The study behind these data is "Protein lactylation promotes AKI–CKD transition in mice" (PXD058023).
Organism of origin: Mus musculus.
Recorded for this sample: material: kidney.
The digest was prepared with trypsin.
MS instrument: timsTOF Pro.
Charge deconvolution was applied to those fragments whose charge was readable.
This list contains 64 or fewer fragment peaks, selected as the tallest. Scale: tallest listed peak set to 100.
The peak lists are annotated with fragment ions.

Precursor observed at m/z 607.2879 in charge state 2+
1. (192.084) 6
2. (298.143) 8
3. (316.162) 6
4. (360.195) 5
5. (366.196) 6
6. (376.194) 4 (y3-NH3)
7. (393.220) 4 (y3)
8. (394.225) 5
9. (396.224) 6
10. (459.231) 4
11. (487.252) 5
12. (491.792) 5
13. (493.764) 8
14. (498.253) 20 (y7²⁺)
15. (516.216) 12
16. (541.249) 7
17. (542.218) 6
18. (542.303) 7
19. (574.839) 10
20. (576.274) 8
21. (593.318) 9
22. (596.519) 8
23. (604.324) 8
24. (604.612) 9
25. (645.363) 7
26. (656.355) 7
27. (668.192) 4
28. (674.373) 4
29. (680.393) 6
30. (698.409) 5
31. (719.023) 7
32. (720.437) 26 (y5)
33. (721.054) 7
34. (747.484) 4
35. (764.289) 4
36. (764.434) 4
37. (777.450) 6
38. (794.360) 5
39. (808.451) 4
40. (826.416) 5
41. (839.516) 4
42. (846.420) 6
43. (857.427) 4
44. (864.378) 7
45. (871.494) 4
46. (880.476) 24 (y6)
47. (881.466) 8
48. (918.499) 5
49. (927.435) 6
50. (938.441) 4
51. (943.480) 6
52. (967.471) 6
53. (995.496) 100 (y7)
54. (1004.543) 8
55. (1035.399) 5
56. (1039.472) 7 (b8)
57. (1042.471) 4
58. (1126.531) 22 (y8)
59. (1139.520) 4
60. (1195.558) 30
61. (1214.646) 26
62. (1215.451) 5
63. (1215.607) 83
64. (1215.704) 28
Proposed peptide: SMDC(cam)IK(hib)AFR (strong, 90%)
Modifications: carbamidomethylation on C4 and hydroxyisobutyrylation on K6
Calculated monoisotopic mass: 1212.5631 Da
Precursor mass error: -1.5 ppm
Backbone bonds with an ion: 6 of 8
Neutral mass: 1212.561 Da